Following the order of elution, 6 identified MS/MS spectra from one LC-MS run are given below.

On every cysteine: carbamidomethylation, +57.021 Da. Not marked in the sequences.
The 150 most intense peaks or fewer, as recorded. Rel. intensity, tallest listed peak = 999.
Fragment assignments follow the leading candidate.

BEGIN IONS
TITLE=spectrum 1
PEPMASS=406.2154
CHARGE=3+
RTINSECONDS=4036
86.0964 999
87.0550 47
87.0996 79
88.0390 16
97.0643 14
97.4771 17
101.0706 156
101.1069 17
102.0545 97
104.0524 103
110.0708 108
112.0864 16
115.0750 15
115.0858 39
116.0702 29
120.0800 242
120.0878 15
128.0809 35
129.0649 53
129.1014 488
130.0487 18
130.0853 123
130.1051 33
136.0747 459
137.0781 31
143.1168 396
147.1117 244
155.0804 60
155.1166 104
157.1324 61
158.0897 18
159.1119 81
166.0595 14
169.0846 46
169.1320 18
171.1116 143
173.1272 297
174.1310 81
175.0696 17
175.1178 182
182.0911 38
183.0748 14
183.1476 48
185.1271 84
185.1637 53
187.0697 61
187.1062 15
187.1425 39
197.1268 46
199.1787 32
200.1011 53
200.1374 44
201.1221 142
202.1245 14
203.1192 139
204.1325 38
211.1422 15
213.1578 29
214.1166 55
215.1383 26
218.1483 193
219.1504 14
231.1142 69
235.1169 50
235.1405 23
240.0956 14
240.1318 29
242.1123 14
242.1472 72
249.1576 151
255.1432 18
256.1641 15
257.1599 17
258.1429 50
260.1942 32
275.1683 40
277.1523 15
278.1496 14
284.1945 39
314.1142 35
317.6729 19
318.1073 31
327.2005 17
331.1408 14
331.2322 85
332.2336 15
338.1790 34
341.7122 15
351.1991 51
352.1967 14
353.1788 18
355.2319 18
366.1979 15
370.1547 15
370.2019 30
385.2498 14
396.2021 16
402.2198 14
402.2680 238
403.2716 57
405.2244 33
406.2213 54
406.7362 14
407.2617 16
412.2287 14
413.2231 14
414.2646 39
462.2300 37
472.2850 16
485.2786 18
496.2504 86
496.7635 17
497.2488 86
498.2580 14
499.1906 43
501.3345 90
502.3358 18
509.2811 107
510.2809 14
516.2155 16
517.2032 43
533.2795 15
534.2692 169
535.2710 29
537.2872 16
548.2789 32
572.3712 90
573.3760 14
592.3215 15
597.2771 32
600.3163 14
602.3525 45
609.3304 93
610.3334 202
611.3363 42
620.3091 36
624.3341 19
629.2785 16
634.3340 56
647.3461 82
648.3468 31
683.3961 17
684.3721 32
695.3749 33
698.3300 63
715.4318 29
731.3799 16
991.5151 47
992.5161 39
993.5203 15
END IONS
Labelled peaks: 147.1117 [y1]; 218.1483 [y2]; 331.2322 [y3]; 402.2680 [y4]; 501.3345 [y5]; 572.3712 [y6]; 200.1011 [b2]; 331.1408 [b3]; 517.2032 [b5]; 129.1014 [y1-H2O]; 130.0853 [y1-NH3]; 200.1374 [y2-H2O]; 201.1221 [y2-NH3]; 683.3961 [y7-NH3]; 182.0911 [b2-H2O]; 183.0748 [b2-NH3]; 314.1142 [b3-NH3]; 370.1547 [b4-H2O]; 499.1906 [b5-H2O]; 101.0706 [a1]; 242.1472 [int. AVA]; 256.1641 [int. ALA]; 284.1945 [int. VAL]; 318.1073 [int. MGE]; 355.2319 [int. AVAL]; 86.0964 [immonium L/I]; 101.1069 [immonium K]; 102.0545 [immonium E]; 104.0524 [immonium M]; 87.0996 [immonium L/I iso1]; 130.1051 [y1-H2O iso1]; 202.1245 [y2-NH3 iso1]; 219.1504 [y2 iso1]; 332.2336 [y3 iso1]; 403.2716 [y4 iso1]; 502.3358 [y5 iso1]; 573.3760 [y6 iso1]
Possible peptides:
#1 QAMGEQAVALAK (0.99)
Formula: C51H89N15O17S
Error: -3.1 ppm
Bond coverage: 9 of 11

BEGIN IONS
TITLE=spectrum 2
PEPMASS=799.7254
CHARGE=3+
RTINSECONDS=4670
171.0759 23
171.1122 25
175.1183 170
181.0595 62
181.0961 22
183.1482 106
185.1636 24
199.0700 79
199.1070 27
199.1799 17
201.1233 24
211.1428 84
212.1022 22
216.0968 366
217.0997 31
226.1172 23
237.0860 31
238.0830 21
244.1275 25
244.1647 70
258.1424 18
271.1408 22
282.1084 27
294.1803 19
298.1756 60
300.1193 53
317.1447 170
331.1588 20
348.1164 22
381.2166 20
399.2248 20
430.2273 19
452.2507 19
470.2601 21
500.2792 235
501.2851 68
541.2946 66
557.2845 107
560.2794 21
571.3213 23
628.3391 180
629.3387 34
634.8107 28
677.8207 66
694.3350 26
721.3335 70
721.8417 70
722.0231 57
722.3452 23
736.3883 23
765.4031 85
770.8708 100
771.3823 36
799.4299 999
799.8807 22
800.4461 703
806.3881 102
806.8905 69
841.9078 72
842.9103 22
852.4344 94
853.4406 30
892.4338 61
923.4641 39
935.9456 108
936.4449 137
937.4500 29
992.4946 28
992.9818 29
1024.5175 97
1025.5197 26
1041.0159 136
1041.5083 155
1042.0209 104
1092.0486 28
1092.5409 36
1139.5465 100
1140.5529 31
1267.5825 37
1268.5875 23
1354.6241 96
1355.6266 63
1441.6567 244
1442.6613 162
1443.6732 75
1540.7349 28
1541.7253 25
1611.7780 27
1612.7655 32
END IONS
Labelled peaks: 175.1183 [y1]; 500.2792 [y4]; 571.3213 [y5]; 628.3391 [y6]; 765.4031 [y7]; 852.4344 [y8]; 923.4641 [y9]; 1024.5175 [y10]; 1139.5465 [y11]; 1267.5825 [y12]; 1354.6241 [y13]; 677.8207 [y13++]; 1441.6567 [y14]; 721.3335 [y14++]; 1540.7349 [y15]; 770.8708 [y15++]; 1611.7780 [y16]; 806.3881 [y16++]; 841.9078 [y17++]; 892.4338 [y18++]; 935.9456 [y19++]; 992.4946 [y20++]; 1041.0159 [y21++]; 216.0968 [b2]; 317.1447 [b3]; 199.0700 [b2-NH3]; 300.1193 [b3-NH3]; 171.1122 [int. AV]; 181.0961 [int. TP-H2O]; 183.1482 [int. PL-CO]; 199.1070 [int. TP]; 201.1233 [int. LS]; 211.1428 [int. PL]; 226.1172 [int. GAP]; 244.1275 [int. TAA]; 258.1424 [int. AVS]; 298.1756 [int. PLS]; 331.1588 [int. STAA]; 399.2248 [int. TPLS]; 470.2601 [int. PLSTA]; 541.2946 [int. PLSTAA]; 217.0997 [b2 iso1]; 501.2851 [y4 iso1]; 629.3387 [y6 iso1]; 721.8417 [y14++ iso1]; 722.3452 [y14++ iso2]; 806.8905 [y16++ iso1]; 853.4406 [y8 iso1]; 936.4449 [y19++ iso1]; 1025.5197 [y10 iso1]; 1041.5083 [y21++ iso1]; 1140.5529 [y11 iso1]; 1268.5875 [y12 iso1]; 1355.6266 [y13 iso1]; 1442.6613 [y14 iso1]; 1443.6732 [y14 iso2]; 1541.7253 [y15 iso1]
Possible peptides:
#1 SQTPLSTAAVSSQDTASHGAPLDR (0.99)
Formula: C98H161N31O39
Error: -1.0 ppm
Bond coverage: 20 of 23

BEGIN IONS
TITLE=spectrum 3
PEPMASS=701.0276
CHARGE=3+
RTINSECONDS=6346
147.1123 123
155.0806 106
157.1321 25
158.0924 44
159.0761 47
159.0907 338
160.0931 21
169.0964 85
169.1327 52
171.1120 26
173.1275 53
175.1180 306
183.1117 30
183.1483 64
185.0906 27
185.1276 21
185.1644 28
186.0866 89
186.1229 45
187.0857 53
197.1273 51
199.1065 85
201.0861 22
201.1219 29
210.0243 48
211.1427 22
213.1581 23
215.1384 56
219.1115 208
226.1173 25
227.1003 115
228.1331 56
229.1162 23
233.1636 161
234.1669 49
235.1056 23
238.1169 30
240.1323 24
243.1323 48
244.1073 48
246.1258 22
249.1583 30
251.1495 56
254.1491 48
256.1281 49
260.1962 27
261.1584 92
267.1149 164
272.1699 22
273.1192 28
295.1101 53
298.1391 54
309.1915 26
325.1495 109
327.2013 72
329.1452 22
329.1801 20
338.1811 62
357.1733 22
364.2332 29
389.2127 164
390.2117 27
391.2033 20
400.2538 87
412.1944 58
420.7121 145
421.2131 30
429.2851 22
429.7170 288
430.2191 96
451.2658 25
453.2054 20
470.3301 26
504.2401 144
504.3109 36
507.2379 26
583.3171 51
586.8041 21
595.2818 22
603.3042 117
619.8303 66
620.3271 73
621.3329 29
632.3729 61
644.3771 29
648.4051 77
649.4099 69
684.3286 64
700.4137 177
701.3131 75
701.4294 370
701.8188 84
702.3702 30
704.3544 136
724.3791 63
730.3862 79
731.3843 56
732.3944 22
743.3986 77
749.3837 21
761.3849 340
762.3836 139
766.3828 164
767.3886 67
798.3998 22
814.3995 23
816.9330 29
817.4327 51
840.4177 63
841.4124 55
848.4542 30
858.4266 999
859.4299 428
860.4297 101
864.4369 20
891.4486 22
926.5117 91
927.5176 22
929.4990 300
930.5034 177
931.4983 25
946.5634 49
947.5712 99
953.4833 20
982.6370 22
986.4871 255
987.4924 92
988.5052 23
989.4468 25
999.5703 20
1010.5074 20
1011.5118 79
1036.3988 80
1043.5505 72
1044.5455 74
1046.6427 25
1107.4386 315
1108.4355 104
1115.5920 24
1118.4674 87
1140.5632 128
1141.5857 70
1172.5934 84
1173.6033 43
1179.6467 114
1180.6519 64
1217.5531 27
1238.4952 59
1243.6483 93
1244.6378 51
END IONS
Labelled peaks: 175.1180 [y1]; 389.2127 [y3]; 504.2401 [y4]; 603.3042 [y5]; 704.3544 [y6]; 761.3849 [y7]; 858.4266 [y8]; 429.7170 [y8++]; 986.4871 [y10]; 504.3109 [b4]; 632.3729 [b6]; 929.4990 [b9]; 1115.5920 [b10]; 1172.5934 [b11]; 586.8041 [b11++]; 1243.6483 [b12]; 158.0924 [y1-NH3]; 273.1192 [y2-NH3]; 244.1073 [y4-NH3++]; 840.4177 [y8-H2O]; 420.7121 [y8-H2O++]; 272.1699 [b5-H2O++]; 743.3986 [b7-H2O]; 155.0806 [int. PG]; 159.0761 [int. GT]; 169.0964 [int. PA]; 173.1275 [int. TV-CO]; 183.1117 [int. TV-H2O]; 185.1644 [int. LV-CO]; 199.1065 [int. EP-CO]; 201.0861 [int. AE]; 201.1219 [int. TV]; 213.1581 [int. LV]; 226.1173 [int. GAP]; 227.1003 [int. EP]; 228.1331 [int. VGA]; 238.1169 [int. PGT-H2O]; 256.1281 [int. PGT]; 298.1391 [int. AEP]; 357.1733 [int. VGAE]; 412.1944 [int. PAWG]; 159.0907 [immonium W]; 160.0931 [immonium W iso1]; 421.2131 [y8-H2O++ iso1]; 430.2191 [y8++ iso1]; 762.3836 [y7 iso1]; 859.4299 [y8 iso1]; 860.4297 [y8 iso2]; 930.5034 [b9 iso1]; 931.4983 [b9 iso2]; 987.4924 [y10 iso1]; 1173.6033 [b11 iso1]
Possible peptides:
#1 KYLVGAEPAWGAPGTVDVDR (0.99)
Formula: C95H145N25O29
Error: -1.4 ppm
Bond coverage: 12 of 19

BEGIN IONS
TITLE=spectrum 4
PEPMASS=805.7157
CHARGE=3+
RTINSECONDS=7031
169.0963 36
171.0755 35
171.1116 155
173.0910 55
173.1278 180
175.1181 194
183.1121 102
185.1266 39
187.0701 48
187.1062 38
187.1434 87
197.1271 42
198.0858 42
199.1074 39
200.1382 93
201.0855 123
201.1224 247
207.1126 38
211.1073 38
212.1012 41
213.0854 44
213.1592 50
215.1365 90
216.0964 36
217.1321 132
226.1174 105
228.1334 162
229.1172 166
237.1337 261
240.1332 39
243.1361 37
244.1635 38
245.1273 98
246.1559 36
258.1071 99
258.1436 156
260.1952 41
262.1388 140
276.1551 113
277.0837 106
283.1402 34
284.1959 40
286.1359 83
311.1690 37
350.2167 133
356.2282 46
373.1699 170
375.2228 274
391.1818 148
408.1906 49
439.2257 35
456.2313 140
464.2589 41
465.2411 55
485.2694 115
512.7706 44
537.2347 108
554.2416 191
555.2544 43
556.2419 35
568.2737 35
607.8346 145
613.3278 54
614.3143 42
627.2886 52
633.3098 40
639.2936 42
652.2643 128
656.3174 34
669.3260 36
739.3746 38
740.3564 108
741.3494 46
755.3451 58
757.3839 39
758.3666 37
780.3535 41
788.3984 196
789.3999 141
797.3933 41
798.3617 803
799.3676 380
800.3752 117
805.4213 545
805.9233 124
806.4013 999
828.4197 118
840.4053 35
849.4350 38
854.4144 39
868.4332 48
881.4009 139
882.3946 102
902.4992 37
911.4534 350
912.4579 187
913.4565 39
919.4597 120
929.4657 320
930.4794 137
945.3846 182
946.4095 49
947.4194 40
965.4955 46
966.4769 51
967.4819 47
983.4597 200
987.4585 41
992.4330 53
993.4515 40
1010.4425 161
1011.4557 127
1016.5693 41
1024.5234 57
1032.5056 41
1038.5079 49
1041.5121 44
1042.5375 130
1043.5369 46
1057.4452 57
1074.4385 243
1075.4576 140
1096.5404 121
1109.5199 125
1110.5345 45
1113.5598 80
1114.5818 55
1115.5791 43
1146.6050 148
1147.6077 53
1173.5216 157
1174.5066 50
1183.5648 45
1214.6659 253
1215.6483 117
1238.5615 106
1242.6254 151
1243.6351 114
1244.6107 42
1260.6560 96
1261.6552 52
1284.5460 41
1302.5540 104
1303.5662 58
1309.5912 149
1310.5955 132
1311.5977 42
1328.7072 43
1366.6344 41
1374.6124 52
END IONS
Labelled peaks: 262.1388 [y2]; 391.1818 [y3]; 554.2416 [y4]; 798.3617 [y6]; 945.3846 [y7]; 1074.4385 [y8]; 1173.5216 [y9]; 1302.5540 [y10]; 356.2282 [b3]; 485.2694 [b4]; 243.1361 [b4++]; 613.3278 [b6]; 757.3839 [b8]; 828.4197 [b9]; 929.4657 [b10]; 465.2411 [b10++]; 1042.5375 [b11]; 1242.6254 [b13]; 373.1699 [y3-H2O]; 780.3535 [y6-H2O]; 881.4009 [y7-CH4SO]; 1010.4425 [y8-CH4SO]; 1284.5460 [y10-H2O]; 1309.5912 [y11-CH4SO]; 226.1174 [b2-NH3]; 739.3746 [b8-H2O]; 740.3564 [b8-NH3]; 911.4534 [b10-H2O]; 456.2313 [b10-H2O++]; 1024.5234 [b11-H2O]; 512.7706 [b11-H2O++]; 198.0858 [int. AGS-H2O]; 216.0964 [int. AGS]; 258.1071 [int. EGA]; 408.1906 [int. PFY]; 537.2347 [int. PFYE]; 799.3676 [y6 iso1]; 800.3752 [y6 iso2]; 912.4579 [b10-H2O iso1]; 913.4565 [b10-H2O iso2]; 1043.5369 [b11 iso1]; 1243.6351 [b13 iso1]; 1303.5662 [y10 iso1]; 1310.5955 [y11-CH4SO iso1]; 1311.5977 [y11-CH4SO iso2]
Possible peptides:
#1 NKLEGAGSATIAEVEM[Oxidation]PFYEDK (0.99)
Formula: C105H163N25O38S
Error: -2.4 ppm
Bond coverage: 15 of 21

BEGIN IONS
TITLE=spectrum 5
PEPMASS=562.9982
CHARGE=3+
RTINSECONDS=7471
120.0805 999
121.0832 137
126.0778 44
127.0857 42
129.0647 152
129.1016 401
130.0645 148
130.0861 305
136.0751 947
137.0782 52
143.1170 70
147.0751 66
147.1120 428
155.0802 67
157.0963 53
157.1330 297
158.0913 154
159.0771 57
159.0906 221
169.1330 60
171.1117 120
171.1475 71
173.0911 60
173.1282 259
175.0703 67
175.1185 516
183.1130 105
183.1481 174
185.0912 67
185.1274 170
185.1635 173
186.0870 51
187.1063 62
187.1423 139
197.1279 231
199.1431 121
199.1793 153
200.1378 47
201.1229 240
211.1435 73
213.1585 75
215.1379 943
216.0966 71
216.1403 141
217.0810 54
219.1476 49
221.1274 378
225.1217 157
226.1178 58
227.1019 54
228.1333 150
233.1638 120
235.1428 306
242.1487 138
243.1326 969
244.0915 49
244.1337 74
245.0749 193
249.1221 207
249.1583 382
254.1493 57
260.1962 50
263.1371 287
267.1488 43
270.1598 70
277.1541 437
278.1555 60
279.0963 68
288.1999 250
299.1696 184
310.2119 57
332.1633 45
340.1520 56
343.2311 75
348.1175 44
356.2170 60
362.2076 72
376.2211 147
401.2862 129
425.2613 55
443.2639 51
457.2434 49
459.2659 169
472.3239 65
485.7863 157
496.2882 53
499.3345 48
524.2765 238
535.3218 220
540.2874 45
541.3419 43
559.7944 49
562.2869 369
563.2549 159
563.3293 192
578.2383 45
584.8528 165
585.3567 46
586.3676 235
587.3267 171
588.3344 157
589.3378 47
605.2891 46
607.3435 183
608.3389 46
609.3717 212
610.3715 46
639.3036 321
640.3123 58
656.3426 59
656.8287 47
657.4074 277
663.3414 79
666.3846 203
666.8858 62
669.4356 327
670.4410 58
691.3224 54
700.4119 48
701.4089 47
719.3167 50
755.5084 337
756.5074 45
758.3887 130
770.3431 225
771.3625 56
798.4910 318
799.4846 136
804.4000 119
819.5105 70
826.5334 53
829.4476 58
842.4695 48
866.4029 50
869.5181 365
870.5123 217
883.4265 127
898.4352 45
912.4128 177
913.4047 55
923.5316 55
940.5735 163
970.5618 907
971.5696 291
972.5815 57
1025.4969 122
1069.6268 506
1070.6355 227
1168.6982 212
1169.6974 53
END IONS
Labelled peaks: 147.1120 [y1]; 343.2311 [y3]; 499.3345 [y4]; 669.4356 [y6]; 798.4910 [y7]; 869.5181 [y8]; 970.5618 [y9]; 485.7863 [y9++]; 1069.6268 [y10]; 535.3218 [y10++]; 1168.6982 [y11]; 584.8528 [y11++]; 666.3846 [y12++]; 243.1326 [b2]; 356.2170 [b3]; 129.1016 [y1-H2O]; 130.0861 [y1-NH3]; 225.1217 [b2-H2O]; 215.1379 [a2]; 362.2076 [int. YVV]; 376.2211 [int. IYV]; 136.0751 [immonium Y]; 137.0782 [immonium Y iso1]; 216.1403 [a2 iso1]; 244.1337 [b2 iso1]; 585.3567 [y11++ iso1]; 666.8858 [y12++ iso1]; 670.4410 [y6 iso1]; 971.5696 [y9 iso1]; 972.5815 [y9 iso2]; 1070.6355 [y10 iso1]; 1169.6974 [y11 iso1]
Possible peptides:
#1 LEIYVVTAEGLRPVK (0.99)
Formula: C78H131N19O22
Error: +0.7 ppm
Bond coverage: 11 of 14

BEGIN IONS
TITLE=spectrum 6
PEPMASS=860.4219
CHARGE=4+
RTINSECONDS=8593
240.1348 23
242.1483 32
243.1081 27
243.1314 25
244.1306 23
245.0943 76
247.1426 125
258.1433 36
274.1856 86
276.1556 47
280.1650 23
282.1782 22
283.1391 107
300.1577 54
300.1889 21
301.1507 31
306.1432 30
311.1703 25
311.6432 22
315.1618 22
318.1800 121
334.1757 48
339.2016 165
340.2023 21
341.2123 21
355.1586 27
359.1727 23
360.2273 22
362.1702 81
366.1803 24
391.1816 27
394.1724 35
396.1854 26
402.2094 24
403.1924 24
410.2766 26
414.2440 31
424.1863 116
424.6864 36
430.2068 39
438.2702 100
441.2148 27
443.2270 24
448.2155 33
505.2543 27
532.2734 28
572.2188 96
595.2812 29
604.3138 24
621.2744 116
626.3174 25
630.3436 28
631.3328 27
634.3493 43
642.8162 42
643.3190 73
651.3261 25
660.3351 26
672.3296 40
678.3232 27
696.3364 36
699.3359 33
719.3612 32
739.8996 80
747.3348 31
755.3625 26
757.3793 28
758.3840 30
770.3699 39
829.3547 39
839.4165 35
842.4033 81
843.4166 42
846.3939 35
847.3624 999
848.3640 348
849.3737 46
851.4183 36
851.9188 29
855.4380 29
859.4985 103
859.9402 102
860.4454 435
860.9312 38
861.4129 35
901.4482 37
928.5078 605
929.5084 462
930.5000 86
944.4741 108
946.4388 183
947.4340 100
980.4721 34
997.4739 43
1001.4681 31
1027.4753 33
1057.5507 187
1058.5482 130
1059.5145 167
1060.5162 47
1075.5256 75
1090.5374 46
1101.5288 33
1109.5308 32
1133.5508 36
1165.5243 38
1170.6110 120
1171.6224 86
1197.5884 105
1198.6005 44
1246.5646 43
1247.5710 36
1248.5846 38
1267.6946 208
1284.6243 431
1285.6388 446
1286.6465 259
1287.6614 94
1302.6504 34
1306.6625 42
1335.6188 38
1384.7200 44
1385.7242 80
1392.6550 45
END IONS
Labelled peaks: 276.1556 [y2]; 391.1816 [y3]; 621.2744 [y5]; 847.3624 [y7]; 424.1863 [y7++]; 946.4388 [y8]; 1059.5145 [y9]; 1284.6243 [y11]; 642.8162 [y11++]; 1197.5884 [y21++]; 301.1507 [b4]; 448.2155 [b5]; 595.2812 [b6]; 696.3364 [b7]; 258.1433 [y2-H2O]; 829.3547 [y7-H2O]; 1075.5256 [y19-NH3++]; 283.1391 [b4-H2O]; 430.2068 [b5-H2O]; 678.3232 [b7-H2O]; 1027.4753 [b10-H2O]; 282.1782 [int. VSL-H2O]; 300.1889 [int. VSL]; 306.1432 [int. SAF]; 339.2016 [int. PQL]; 366.1803 [int. AFF]; 438.2702 [int. VPQL]; 441.2148 [int. PM[Oxidation]PV]; 572.2188 [int. PETED]; 340.2023 [int. PQL iso1]; 424.6864 [y7++ iso1]; 848.3640 [y7 iso1]; 849.3737 [y7 iso2]; 947.4340 [y8 iso1]; 1060.5162 [y9 iso1]; 1285.6388 [y11 iso1]; 1286.6465 [y11 iso2]
Possible peptides:
#1 AASAFFTYVSLNQEGKPM[Oxidation]PVPQLVPETEDEK (0.90)
Formula: C154H236N36O51S
Error: -3.4 ppm
Bond coverage: 12 of 30

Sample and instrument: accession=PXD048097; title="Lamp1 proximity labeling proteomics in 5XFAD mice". Organism: Mus musculus. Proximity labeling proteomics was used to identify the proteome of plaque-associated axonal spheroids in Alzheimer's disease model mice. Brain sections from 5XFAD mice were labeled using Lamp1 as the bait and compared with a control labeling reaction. Recorded for this sample: treatment: proximity labeling with Lamp1 bait. Protein cleavage by trypsin. Tandem mass spectra were obtained on Q Exactive by means of HCD fragmentation.